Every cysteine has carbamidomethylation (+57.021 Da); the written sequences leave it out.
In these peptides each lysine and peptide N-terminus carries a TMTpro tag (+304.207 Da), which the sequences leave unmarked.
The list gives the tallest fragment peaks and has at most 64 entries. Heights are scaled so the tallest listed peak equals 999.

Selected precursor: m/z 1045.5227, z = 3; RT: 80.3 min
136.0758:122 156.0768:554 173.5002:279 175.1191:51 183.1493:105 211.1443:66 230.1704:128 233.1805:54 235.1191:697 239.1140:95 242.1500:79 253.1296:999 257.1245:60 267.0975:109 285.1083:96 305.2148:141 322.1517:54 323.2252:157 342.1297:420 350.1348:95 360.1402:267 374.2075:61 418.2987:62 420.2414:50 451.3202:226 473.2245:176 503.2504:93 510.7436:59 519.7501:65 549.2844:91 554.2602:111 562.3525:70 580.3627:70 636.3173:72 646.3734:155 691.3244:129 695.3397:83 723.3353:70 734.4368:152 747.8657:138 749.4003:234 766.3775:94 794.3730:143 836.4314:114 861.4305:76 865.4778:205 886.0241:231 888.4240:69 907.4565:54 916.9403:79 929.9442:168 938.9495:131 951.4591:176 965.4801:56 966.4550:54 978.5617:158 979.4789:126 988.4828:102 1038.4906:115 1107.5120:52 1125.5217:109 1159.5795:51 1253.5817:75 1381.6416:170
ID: EDSLSDSSQQLQVEELLM[Oxidation]AMEK (confidence 50%); EDSLSDSSQQLQVEELLMAM[Oxidation]EK (confidence 35%)
The doubt is over which residue is modified.
Organism: Rattus norvegicus; Measured neutral mass: 3133.546 Da
Matched peaks under the best match: 451.3202 y1 | 580.3627 y2 | 549.2844 b2 | 636.3173 b3 | 749.4003 b4 | 836.4314 b5 | 951.4591 b6 | 1038.4906 b7 | 1125.5217 b8 | 1253.5817 b9 | 1381.6416 b10 | 562.3525 y2-H2O | 865.4778 y5-CH4SO | 978.5617 y6-CH4SO | 1107.5120 b8-H2O | 305.2148 cleaved tag

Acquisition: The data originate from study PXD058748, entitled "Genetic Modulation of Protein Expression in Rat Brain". Sampled organism(s): Rattus norvegicus. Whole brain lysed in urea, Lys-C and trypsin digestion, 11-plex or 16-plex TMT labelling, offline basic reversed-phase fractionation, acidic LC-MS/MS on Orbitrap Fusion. The sample: material: whole brain. The sample was digested using trypsin. Setup: Orbitrap Fusion, HCD.